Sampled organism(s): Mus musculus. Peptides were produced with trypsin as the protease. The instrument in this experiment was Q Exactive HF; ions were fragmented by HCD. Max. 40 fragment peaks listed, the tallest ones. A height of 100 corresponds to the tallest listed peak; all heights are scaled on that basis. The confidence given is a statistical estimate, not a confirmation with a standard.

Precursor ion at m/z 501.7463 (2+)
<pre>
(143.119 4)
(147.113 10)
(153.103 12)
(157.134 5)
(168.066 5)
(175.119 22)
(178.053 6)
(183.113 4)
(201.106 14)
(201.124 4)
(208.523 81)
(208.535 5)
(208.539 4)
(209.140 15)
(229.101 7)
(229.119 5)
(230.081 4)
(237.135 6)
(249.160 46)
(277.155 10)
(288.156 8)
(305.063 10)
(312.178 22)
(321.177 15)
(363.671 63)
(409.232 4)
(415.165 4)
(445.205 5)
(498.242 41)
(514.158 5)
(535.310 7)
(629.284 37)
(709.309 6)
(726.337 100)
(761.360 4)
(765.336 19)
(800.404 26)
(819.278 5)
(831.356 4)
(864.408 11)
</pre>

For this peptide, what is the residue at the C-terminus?
R, that is, arginine.

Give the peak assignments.
175.119: y1 +R
312.178: y2 +H
498.242: y4 +GE
629.284: y5 +M
726.337: y6 +P
363.671: y6++
445.205: y7++ +Y
277.155: b2 +IY
709.309: y6-NH3
249.160: a2
201.106: int. PM-CO
229.101: int. PM
415.165: int. PMGE

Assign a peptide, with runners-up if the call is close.
IYPMGEHR
Match confidence: near certain, 99%
Lower-ranked matches: none in contention

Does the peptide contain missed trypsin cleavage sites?
The peptide contains none.

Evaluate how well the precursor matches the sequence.
The theoretical value, m/z 501.7449, yields a relative error of +2.8 ppm.

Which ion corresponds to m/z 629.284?
The ion y5 gives the peak at m/z 629.284; it corresponds to the last 5 residues (MGEHR), charge 1+.

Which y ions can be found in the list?
y1, y2, y4, y5, y6 and y7.